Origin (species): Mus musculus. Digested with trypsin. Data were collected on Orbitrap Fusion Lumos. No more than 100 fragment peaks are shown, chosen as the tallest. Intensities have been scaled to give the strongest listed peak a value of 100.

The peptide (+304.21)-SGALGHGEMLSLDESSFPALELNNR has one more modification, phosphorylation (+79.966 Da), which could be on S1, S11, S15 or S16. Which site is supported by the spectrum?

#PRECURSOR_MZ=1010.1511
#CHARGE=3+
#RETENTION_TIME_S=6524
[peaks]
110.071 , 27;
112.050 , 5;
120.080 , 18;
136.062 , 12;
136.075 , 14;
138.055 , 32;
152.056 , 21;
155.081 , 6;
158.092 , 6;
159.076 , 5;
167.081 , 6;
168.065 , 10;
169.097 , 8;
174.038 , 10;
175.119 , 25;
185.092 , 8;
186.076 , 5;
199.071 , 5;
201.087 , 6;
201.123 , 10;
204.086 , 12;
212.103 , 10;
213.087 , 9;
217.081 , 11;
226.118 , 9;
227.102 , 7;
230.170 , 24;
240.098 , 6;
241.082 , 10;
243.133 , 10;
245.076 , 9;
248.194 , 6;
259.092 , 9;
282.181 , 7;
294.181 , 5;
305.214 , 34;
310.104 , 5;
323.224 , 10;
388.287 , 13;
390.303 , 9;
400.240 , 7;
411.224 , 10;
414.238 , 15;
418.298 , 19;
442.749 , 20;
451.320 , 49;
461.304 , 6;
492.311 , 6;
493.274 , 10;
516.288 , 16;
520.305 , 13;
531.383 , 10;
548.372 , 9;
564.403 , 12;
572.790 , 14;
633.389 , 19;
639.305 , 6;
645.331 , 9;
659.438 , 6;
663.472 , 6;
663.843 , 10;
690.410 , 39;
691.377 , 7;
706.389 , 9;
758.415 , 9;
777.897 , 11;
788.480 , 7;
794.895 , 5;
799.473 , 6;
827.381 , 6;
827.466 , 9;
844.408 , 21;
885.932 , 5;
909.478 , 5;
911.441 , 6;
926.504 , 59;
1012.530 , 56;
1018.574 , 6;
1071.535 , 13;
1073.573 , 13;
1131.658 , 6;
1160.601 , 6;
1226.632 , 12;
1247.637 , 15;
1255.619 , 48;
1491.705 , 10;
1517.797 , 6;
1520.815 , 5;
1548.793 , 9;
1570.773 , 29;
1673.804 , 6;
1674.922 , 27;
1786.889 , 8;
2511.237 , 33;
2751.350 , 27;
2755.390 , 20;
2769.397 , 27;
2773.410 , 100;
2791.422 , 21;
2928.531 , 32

Placement on S11 fits y11+ at 1247.637 and y13+ at 1491.705; placement on S15 does not. Judged by y10+ at 1160.601, y11+ at 1247.637 and y13+ at 1491.705, the fit is to S11 and not to S16. S11 fits b7++ at 442.749, b4+ at 633.389 and b5+ at 690.410; the alternative, S1, fails to. Result: site S11, (+304.21)-SGALGHGEMLS(+79.97)LDESSFPALELNNR.

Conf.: very high, 99%
Identified fragments:
175.119  y1+ +R
516.288  y4+ +LNN
645.331  y5+ +E
758.415  y6+ +L
926.504  y8+ +PA
1073.573  y9+ +F
1160.601  y10+ +S
1247.637  y11+ +S
1491.705  y13+ +DE
520.305  b3+ +(+304.21)-SGA
633.389  b4+ +L
690.410  b5+ +G
827.466  b6+ +H
414.238  b6++
442.749  b7++ +G
572.790  b9++ +EM
158.092  y1-NH3+
909.478  y8-NH3+
1673.804  y15-H3PO4+
1786.889  y16-H3PO4+
663.843  b11-H3PO4++
777.897  b13-H3PO4++
885.932  b15-H3PO4++
492.311  a3+
799.473  a6+
282.181  int(PAL)
411.224  int(PALE)
110.071  imm H
120.080  imm F
305.214  cleaved tag